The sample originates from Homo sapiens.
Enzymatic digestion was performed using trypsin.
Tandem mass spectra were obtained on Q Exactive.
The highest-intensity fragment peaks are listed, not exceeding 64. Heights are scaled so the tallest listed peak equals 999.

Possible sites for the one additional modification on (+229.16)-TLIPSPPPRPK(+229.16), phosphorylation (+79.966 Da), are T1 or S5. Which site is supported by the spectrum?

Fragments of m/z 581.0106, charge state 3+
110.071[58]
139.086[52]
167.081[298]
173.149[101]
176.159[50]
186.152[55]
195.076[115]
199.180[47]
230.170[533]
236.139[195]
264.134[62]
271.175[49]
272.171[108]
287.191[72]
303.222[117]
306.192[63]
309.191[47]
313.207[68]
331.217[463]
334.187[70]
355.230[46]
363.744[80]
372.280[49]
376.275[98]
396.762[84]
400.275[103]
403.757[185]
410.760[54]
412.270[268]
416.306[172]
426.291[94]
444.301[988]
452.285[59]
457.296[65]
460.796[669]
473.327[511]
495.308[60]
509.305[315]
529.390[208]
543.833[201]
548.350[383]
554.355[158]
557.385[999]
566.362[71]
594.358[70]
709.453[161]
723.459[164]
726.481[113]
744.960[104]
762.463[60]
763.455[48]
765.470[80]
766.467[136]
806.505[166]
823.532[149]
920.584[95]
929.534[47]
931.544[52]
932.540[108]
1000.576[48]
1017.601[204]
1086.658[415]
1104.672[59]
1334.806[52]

It is on S5, making the peptide (+229.16)-TLIPS(+79.97)PPPRPK(+229.16). The evidence from b1 at 331.217, b2 at 444.301 and b3 at 557.385 fits S5 and not T1.

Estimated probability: 99%
Fragment assignments: 376.275 = y1 | 473.327 = y2 | 726.481 = y4 | 363.744 = y4^2+ | 823.532 = y5 | 412.270 = y5^2+ | 920.584 = y6 | 460.796 = y6^2+ | 331.217 = b1 | 444.301 = b2 | 557.385 = b3 | 709.453 = y4-NH3 | 355.230 = y4-NH3^2+ | 806.505 = y5-NH3 | 403.757 = y5-NH3^2+ | 452.285 = y6-NH3^2+ | 495.308 = y7-H3PO4^2+ | 1086.658 = y8-H3PO4 | 543.833 = y8-H3PO4^2+ | 426.291 = b2-H2O | 723.459 = b5-H3PO4 | 303.222 = a1 | 416.306 = a2 | 529.390 = a3 | 548.350 = parent-H3PO4^3+ | 230.170 = intact tag